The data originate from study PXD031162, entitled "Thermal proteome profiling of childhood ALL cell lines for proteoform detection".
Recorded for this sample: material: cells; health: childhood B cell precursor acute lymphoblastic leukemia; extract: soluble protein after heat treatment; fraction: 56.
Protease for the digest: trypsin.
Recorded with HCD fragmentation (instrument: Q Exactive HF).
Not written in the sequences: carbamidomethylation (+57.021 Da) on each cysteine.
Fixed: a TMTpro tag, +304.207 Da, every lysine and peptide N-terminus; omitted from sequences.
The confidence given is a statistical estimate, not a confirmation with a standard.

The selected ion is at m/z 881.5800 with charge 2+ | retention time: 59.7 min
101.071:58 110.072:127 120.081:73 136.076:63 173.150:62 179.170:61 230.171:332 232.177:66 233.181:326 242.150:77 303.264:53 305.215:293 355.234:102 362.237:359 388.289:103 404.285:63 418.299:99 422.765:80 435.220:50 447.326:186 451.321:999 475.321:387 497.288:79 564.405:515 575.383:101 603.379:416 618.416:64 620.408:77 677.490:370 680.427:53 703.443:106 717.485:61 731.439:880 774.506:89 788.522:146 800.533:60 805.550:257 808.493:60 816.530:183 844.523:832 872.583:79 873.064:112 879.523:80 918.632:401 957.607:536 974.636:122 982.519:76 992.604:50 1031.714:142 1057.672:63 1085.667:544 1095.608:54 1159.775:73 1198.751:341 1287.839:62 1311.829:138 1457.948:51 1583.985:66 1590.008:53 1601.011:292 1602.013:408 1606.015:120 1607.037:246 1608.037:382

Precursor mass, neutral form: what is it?
Taking the proton mass 1.00728 off the m/z and then multiplying by 2 gives 1761.145 Da.

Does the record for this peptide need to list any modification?
The answer is no.

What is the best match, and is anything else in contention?
GLQQILQLLK, probability 99%

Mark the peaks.
y1 +K	451.321
y2 +L	564.405
y3 +L	677.490
y4 +Q	805.550
y5 +L	918.632
y6 +I	1031.714
y7 +Q	1159.775
y8 +Q	1287.839
b1 +G	362.237
b2 +L	475.321
b3 +Q	603.379
b4 +Q	731.439
b5 +I	844.523
b6 +L	957.607
b7 +Q	1085.667
b8 +L	1198.751
b9 +L	1311.829
y4-NH3	788.522
a2	447.326
a3	575.383
a4	703.443
a5	816.530
a7	1057.672
parent-NH3 2+	873.064
internal LQ	242.150
internal QIL	355.234
immonium Q	101.071
tag ion	305.215

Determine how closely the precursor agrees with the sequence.
Error in ppm: +4.6 (calculated m/z 881.5759).

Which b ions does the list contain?
b1, b2, b3, b4, b5, b6, b7, b8 and b9.

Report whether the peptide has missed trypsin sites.
Count: 0.